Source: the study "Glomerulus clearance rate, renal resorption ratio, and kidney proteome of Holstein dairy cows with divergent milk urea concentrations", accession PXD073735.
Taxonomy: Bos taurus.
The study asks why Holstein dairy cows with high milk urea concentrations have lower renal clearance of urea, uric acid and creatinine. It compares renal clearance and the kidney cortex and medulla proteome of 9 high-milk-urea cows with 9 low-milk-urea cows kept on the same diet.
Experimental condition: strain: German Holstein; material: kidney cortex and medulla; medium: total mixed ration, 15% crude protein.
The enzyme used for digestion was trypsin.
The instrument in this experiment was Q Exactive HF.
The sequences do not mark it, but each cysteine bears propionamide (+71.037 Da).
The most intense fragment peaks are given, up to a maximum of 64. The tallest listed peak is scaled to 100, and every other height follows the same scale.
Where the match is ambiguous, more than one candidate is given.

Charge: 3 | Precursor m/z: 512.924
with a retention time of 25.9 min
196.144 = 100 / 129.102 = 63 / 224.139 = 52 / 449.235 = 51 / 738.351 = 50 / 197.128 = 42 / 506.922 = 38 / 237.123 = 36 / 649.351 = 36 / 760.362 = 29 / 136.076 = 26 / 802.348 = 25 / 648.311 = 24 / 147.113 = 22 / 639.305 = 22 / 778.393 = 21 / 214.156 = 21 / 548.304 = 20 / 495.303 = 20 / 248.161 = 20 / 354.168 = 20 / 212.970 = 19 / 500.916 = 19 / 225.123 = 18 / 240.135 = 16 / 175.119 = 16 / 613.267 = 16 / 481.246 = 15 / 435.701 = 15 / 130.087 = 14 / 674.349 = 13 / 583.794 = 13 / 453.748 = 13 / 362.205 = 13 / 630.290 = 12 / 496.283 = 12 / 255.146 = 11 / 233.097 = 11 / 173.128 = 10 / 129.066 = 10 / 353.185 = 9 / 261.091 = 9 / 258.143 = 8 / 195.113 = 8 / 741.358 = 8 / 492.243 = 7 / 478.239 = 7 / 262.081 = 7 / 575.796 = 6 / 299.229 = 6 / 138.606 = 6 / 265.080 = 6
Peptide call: QLEMEKETVSNTK
Match confidence: 0.99
Alternative assignments: none
PTMs: none; Elemental formula: C63H109N17O25S; Matched intensity: 52%; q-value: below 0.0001; Species: Bos taurus; Order not shown by the fragments: Q1-L2, M4-E5
Interpreted peaks:
y(1)-H2O: 129.102
y(1)-NH3: 130.087
y(1): 147.113
a(2): 214.156
b(2)-H2O: 224.139
y(4)^2: 225.123
internal EM-CO: 233.097
internal EK-H2O: 240.135
y(2): 248.161
internal EK: 258.143
internal EM: 261.091
b(3)-H2O: 353.185
b(3)-NH3: 354.168
y(3): 362.205
b(7)-H2O^2: 435.701
y(4): 449.235
y(8)^2: 453.748
prec-H2O^3: 506.922
y(5): 548.304
y(10)^2: 583.794
b(5)-H2O: 613.267
y(11)-H2O^2: 639.305
y(11)^2: 648.311
y(6): 649.351
b(6)-H2O: 741.358
y(7): 778.393